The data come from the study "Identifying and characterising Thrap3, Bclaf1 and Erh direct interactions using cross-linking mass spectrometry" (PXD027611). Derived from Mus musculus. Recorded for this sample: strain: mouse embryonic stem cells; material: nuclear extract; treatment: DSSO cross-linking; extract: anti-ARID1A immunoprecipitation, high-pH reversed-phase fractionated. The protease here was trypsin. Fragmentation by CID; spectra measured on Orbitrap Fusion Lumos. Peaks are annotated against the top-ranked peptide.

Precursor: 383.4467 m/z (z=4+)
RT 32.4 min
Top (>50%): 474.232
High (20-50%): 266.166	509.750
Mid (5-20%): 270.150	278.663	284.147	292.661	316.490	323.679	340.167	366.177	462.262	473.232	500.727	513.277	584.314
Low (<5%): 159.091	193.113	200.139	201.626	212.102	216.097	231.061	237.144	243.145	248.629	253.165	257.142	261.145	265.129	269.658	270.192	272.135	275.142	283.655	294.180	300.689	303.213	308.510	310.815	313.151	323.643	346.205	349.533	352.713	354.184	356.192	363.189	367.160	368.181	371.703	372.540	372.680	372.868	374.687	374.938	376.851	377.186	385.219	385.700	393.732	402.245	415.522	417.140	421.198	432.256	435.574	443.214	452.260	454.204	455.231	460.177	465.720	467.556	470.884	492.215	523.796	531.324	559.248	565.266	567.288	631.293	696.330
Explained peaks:
159.09: imm. W
193.11: b3²⁺
231.06: internal-DD
248.63: b4-NH3²⁺
253.17: b2-NH3
257.14: b4²⁺
266.17: y4²⁺
270.19: b2
272.14: internal-RD
283.66: b5-H2O²⁺
284.15: b5-NH3²⁺
292.66: b5²⁺
303.21: y2
316.49: y7³⁺
323.68: y5²⁺
340.17: y8³⁺
372.68: y6-NH3²⁺
377.19: b6-NH3²⁺
385.22: b3
385.70: b6²⁺
417.14: internal-WDD
421.20: y10³⁺
432.26: y3
443.21: b7²⁺
465.72: y7-NH3²⁺
473.23: y11³⁺
474.23: y7²⁺
492.22: b8-NH3²⁺
500.73: b8²⁺
509.75: y8²⁺
513.28: b4
531.32: y4
565.27: y9-NH3²⁺
567.29: b5-NH3
584.31: b5
631.29: y10²⁺
Ranking:
1) IRDQAWDDVERK - 99%
Mods: none; Error: -0.6 ppm; Matched intensity: 66%; Cleavages seen: 10 of 11; Species: Mus musculus; Measured neutral mass: 1529.758 Da; Order not shown by the fragments: R11-K12